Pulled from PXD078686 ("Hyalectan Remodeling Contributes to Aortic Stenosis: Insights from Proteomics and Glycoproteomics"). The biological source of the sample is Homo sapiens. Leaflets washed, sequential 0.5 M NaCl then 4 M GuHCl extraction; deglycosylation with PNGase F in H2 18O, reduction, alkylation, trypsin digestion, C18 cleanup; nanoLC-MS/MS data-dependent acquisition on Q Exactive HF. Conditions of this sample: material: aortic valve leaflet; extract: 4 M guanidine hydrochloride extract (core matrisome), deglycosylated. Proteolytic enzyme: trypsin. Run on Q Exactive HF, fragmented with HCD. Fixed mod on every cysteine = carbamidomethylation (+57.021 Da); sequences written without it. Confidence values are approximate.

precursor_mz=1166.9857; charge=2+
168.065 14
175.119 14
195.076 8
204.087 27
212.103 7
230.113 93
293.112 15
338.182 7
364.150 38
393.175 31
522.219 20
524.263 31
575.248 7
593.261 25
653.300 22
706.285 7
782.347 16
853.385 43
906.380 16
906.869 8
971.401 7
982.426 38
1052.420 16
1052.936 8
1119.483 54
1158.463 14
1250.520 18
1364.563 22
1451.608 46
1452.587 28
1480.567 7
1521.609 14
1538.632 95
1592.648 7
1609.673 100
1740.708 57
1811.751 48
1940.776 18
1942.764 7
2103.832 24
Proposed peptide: TQYEAMASSNMHEAEEWYR
Est. probability: 99%
Formula: C99H141N27O35S2
Calculated monoisotopic mass: 2331.9525 Da
Error: +1.9 ppm
Intensity explained: 93%
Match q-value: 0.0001
Protein match: Glial fibrillary acidic protein (GFAP, P14136)
Position in protein: 240-258
Neutral mass: 2331.957 Da
Order not shown by the fragments: T1-Q2
Fragment annotation: 175.119 -> y1, 212.103 -> b2-18, 230.113 -> b2, 293.112 -> internal-YE, 338.182 -> y2, 364.150 -> internal-YEA, 393.175 -> b3, 522.219 -> b4, 524.263 -> y3, 575.248 -> b5-18, 593.261 -> b5, 653.300 -> y4, 706.285 -> b6-18, 782.347 -> y5, 853.385 -> y6, 906.380 -> y15^2, 982.426 -> y7, 1052.420 -> y17^2, 1119.483 -> y8, 1158.463 -> p-17^2, 1250.520 -> y9, 1364.563 -> y10, 1451.608 -> y11, 1452.587 -> a13, 1480.567 -> b13, 1521.609 -> y12-17, 1538.632 -> y12, 1592.648 -> y13-17, 1609.673 -> y13, 1740.708 -> y14, 1811.751 -> y15, 1940.776 -> y16, 2103.832 -> y17